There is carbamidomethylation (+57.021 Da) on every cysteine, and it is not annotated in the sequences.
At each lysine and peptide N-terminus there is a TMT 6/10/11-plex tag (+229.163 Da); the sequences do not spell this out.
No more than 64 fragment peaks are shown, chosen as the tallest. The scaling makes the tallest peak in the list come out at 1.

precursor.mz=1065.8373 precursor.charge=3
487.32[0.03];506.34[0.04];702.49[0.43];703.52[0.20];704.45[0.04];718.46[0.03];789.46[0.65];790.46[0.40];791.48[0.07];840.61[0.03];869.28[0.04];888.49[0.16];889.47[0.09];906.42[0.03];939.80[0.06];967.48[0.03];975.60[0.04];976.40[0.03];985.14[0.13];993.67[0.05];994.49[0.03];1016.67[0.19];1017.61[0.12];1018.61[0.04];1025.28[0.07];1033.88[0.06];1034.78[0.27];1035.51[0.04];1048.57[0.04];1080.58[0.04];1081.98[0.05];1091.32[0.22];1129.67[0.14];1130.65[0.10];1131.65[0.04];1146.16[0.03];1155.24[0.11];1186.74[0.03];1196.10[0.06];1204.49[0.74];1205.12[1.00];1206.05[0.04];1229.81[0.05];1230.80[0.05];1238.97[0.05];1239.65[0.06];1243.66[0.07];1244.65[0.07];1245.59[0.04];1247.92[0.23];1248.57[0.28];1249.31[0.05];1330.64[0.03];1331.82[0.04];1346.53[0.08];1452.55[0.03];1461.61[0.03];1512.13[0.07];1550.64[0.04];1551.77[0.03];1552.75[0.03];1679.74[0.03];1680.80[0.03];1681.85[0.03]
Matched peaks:
| m/z | ion |
|---|---|
| 487.32 | b(2) |
| 506.34 | y(4) |
| 702.49 | y(6) |
| 703.52 | y(6) iso1 |
| 718.46 | b(5) |
| 789.46 | y(7) |
| 790.46 | y(7) iso1 |
| 840.61 | b(14) 2+ |
| 888.49 | y(8) or b(7)-H2O |
| 906.42 | b(7) |
| 993.67 | b(8) |
| 994.49 | b(8) iso1 |
| 1016.67 | y(9) |
| 1017.61 | y(9) iso1 |
| 1080.58 | b(9) |
| 1129.67 | y(10) |
| 1130.65 | y(10) iso1 |
| 1196.10 | y(22) 2+ |
| 1204.49 | b(21) 2+ |
| 1239.65 | y(23) 2+ |
| 1243.66 | b(10) |
| 1247.92 | b(22) 2+ |
| 1330.64 | b(11) |
| 1346.53 | y(26)-H2O 2+ or y(26)-NH3 2+ |
| 1550.64 | b(13) |
| 1551.77 | b(13) iso1 |
| 1679.74 | b(14) |
| 1680.80 | b(14) iso1 |
Candidate sequences:
- QESGSSTSSYSGYEGCAVLQVSPVTETR - high
Molecular formula: C130[13C]4H212N35[15N]O52S | Mass error: +0.8 ppm | Matched intensity: 54% | Protein match: Protein associated with UVRAG as autophagy enhancer (RUBCNL, Q9H714) | Position in protein: 262-289 | Species: Homo sapiens | Residues whose order the peaks leave open: Q1-E2, S3-S5, G12-Y13, G15-V18, Q20-V21, P23-V24, T25-R28

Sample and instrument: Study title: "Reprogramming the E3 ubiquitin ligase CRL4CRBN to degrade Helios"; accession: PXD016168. Material from Homo sapiens was analysed. Enzyme: trypsin. MS instrument: Orbitrap Fusion Lumos | fragmentation: CID. Fragment m/z values are accurate only to about 0.5.